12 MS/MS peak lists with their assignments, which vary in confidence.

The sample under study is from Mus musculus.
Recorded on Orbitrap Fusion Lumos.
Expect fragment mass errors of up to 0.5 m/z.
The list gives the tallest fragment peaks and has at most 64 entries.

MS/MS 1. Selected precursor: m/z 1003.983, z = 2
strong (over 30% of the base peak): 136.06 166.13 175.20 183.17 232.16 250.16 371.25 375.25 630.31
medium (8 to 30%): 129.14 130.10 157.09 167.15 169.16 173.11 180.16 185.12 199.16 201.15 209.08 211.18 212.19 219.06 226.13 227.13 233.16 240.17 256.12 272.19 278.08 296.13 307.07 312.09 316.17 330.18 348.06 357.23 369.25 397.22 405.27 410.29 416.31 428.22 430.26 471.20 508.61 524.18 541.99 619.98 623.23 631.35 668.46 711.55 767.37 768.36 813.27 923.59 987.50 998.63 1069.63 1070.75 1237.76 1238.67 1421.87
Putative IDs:
* NYPLPSPAATEGGSLT[Phospho]PVR (0.95)
Fragment ions:
136.06 imm(Y)
157.09 y1-H2O
175.20 y1
250.16 a2
278.08 b2
357.23 b3-H2O
371.25 y3
375.25 b3
471.20 b4-NH3
668.46 y13++
711.55 y7-H3PO4 or y15-H3PO4++
768.36 y8-H3PO4 or y16-H3PO4++
998.63 y10-H3PO4
1069.63 y11-H3PO4
1237.76 y13-H3PO4
1421.87 y15-H3PO4

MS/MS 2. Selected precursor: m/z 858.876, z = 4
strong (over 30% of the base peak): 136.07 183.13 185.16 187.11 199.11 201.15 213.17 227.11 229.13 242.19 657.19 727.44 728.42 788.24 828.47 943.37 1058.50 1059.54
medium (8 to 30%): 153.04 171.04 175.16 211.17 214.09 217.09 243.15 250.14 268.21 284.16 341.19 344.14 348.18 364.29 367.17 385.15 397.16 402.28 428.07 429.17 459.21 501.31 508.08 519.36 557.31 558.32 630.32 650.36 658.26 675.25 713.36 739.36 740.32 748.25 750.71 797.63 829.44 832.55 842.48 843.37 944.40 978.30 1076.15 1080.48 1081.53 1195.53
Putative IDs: none found

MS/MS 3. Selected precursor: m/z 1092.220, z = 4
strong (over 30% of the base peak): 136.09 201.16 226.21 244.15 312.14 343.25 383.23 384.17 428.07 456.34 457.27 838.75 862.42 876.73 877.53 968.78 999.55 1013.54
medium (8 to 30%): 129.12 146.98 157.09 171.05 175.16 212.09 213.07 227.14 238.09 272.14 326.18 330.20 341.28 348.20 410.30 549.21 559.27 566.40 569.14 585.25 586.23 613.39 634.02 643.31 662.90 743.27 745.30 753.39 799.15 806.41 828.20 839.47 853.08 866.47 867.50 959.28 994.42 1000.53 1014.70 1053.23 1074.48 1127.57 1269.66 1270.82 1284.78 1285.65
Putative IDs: no reliable match

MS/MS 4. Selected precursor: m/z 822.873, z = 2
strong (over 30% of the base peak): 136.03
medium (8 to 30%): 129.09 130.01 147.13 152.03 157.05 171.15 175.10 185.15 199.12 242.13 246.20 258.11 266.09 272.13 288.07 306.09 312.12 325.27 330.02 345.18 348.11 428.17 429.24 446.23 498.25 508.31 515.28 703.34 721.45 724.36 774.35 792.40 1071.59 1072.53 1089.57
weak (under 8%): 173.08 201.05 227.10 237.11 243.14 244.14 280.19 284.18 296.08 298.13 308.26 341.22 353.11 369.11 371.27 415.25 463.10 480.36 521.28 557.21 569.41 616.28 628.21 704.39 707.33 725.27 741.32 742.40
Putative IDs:
* LGAESPSIASTSS[Phospho]TEK (0.35)
* LGAESPSIAS[Phospho]TSSTEK (0.15)
* LGAESPSIASTS[Phospho]STEK (0.15)
* LGAESPSIASTSST[Phospho]EK (0.15)
Fragment ions (best match):
129.09 y1-H2O
147.13 y1
171.15 b2
242.13 b3
258.11 y2-H2O
353.11 b4-H2O
371.27 b4
446.23 y4-H3PO4
721.45 y7-H3PO4
792.40 y8-H3PO4
1089.57 y11-H3PO4

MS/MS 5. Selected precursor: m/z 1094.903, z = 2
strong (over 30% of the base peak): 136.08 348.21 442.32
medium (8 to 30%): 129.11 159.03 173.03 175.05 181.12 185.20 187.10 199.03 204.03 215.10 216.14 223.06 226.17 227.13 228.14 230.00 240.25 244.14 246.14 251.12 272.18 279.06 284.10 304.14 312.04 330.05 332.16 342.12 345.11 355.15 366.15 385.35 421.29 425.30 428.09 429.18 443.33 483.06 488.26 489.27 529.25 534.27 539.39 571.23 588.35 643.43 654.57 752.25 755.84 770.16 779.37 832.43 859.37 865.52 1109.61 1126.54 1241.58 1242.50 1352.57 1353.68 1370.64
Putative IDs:
* ASYDSVEDS[Phospho]S[Phospho]ESENSPVAR (0.35)
* ASYDS[Phospho]VEDS[Phospho]SESENSPVAR (0.20)
* ASYDS[Phospho]VEDSS[Phospho]ESENSPVAR (0.15)
Fragment ions (best match):
136.08 imm(Y)
159.03 b2
175.05 y1
246.14 y2
304.14 b3-H2O
345.11 y3
442.32 y4
443.33 y4 13C
529.25 y5
643.43 y6
752.25 b7
859.37 y8

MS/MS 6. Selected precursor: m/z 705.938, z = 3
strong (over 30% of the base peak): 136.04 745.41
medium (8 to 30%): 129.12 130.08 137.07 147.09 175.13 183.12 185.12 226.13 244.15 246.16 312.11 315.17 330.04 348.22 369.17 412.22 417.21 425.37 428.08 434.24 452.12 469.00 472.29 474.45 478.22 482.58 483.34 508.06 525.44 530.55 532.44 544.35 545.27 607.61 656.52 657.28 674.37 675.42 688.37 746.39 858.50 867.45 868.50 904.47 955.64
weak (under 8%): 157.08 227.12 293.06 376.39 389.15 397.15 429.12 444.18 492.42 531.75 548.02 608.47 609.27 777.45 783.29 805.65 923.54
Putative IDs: no peptide assigned

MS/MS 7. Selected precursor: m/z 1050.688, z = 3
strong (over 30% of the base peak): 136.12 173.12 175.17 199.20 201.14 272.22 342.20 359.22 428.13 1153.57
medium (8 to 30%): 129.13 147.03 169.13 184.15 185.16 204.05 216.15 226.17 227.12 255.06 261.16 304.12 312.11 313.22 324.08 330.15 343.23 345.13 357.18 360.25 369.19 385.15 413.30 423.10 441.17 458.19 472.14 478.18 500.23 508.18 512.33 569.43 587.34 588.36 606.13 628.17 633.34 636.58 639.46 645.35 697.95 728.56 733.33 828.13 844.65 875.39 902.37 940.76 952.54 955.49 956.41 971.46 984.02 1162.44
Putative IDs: no confident match

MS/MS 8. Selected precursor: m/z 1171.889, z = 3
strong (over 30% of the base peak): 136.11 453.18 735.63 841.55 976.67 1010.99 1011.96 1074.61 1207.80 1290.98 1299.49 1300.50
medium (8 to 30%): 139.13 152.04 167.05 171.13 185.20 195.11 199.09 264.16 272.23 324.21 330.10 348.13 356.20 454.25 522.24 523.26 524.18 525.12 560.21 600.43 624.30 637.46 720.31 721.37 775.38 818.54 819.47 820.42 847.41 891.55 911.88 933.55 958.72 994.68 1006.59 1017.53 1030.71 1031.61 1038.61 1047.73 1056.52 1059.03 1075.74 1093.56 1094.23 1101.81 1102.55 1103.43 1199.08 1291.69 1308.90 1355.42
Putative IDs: unidentified

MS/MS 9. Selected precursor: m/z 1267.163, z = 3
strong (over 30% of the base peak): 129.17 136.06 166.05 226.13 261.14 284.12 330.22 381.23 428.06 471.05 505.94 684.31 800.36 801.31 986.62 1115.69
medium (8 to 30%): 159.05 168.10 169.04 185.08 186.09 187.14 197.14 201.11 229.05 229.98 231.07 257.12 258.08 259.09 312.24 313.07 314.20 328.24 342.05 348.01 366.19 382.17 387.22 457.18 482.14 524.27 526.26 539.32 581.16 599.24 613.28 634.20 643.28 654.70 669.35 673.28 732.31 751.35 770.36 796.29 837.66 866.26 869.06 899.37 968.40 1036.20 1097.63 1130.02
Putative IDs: no peptide assigned

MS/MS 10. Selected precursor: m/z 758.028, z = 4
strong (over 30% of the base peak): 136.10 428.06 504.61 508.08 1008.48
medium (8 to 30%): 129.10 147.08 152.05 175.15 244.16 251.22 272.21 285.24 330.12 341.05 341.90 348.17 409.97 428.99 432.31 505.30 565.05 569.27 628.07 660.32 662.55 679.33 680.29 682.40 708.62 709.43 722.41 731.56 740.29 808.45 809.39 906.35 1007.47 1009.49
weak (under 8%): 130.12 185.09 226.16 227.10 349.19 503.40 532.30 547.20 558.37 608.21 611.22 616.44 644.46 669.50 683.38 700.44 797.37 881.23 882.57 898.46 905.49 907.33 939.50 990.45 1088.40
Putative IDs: none found

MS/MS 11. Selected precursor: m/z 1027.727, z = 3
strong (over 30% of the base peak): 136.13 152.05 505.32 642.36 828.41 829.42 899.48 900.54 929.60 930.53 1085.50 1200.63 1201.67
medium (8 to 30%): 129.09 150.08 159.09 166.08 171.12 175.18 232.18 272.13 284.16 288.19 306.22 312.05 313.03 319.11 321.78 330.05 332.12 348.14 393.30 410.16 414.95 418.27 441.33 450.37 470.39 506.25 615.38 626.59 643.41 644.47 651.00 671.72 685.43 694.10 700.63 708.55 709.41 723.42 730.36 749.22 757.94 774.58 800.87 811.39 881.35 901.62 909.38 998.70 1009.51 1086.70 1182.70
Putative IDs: unknown

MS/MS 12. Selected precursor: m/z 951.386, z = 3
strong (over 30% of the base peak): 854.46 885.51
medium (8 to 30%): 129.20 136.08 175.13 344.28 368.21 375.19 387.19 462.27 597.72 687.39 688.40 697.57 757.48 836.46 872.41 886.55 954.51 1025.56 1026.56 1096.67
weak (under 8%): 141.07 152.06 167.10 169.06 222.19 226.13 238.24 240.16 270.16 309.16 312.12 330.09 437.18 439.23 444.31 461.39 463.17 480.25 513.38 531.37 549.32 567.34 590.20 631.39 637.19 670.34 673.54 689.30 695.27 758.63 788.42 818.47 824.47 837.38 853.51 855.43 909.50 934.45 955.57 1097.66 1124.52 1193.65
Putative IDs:
* AKPAAQSEEETAT[Phospho]S[Phospho]PAAS[Phospho]PTPQSAER (0.30)
* AKPAAQS[Phospho]EEETATS[Phospho]PAAS[Phospho]PTPQSAER (0.30)
* AKPAAQSEEET[Phospho]ATS[Phospho]PAAS[Phospho]PTPQSAER (0.20)
* AKPAAQS[Phospho]EEETAT[Phospho]SPAAS[Phospho]PTPQSAER (0.05)
Fragment ions (best match):
175.13 y1
344.28 y6++
368.21 b4
375.19 y3
439.23 b5
444.31 y4-H2O
462.27 y4
513.38 y10-H3PO4++
567.34 b6
590.20 y5
597.72 y11++ or y12-H3PO4++
670.34 y6-NH3
687.39 y6
688.40 y6 13C
697.57 b13++
788.42 y7
885.51 y8
886.55 y8 13C
954.51 y9-H3PO4
955.57 y9-H3PO4 13C
1025.56 y10-H3PO4
1026.56 y10-H3PO4 13C
1096.67 y11-H3PO4
1097.66 y11-H3PO4 13C
1124.52 b11-H2O
1193.65 y12-H3PO4